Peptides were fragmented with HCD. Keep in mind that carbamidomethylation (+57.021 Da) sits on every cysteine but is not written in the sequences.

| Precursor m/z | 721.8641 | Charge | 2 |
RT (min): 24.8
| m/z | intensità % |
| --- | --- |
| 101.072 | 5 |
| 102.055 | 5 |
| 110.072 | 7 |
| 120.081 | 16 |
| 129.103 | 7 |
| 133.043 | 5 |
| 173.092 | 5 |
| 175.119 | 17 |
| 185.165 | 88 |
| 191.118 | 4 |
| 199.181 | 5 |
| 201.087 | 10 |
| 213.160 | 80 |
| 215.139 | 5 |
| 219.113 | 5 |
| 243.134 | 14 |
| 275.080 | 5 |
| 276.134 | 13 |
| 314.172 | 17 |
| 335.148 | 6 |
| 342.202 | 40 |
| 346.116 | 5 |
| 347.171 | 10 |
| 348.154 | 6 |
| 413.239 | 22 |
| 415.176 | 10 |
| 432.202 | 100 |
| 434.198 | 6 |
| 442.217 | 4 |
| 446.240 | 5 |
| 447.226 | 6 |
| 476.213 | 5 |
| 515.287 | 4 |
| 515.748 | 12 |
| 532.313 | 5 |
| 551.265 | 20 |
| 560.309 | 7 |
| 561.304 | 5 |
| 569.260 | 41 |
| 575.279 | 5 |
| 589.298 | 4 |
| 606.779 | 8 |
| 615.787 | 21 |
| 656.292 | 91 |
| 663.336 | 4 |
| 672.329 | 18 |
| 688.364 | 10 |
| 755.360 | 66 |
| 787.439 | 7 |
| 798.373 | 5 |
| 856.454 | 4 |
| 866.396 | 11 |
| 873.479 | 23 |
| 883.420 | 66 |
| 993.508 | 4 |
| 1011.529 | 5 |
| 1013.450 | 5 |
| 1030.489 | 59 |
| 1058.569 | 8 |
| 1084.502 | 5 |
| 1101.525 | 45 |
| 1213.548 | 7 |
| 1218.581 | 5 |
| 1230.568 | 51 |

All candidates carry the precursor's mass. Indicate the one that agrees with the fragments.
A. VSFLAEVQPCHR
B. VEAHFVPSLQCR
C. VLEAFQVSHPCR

Answer: C

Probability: 99%
Identified fragments: {"y1": 175.119, "y2": 335.148, "y3": 432.202, "y4": 569.260, "y5": 656.292, "y6": 755.360, "y7": 883.420, "y7^2": 442.217, "y8": 1030.489, "y8^2": 515.748, "y9": 1101.525, "y9^2": 551.265, "y10": 1230.568, "y10^2": 615.787, "y11^2": 672.329, "b2": 213.160, "b3": 342.202, "b4": 413.239, "b5": 560.309, "b6": 688.364, "b7": 787.439, "b9": 1011.529, "y3-NH3": 415.176, "y7-NH3": 866.396, "y9-NH3": 1084.502, "y10-NH3": 1213.548, "y10-H2O^2": 606.779, "b8-H2O": 856.454, "b9-H2O": 993.508, "a2": 185.165, "a5": 532.313, "EA-CO internal": 173.092, "AF-CO internal": 191.118, "EA internal": 201.087, "LE-CO internal": 215.139, "AF internal": 219.113, "LE internal": 243.134, "FQ internal": 276.134, "LEA internal": 314.172, "AFQ internal": 347.171, "EAF internal": 348.154, "AFQV internal": 446.240, "EAFQ internal": 476.213, "imm(Q)": 101.072, "imm(E)": 102.055, "imm(H)": 110.072, "imm(F)": 120.081, "imm(C(cam))": 133.043}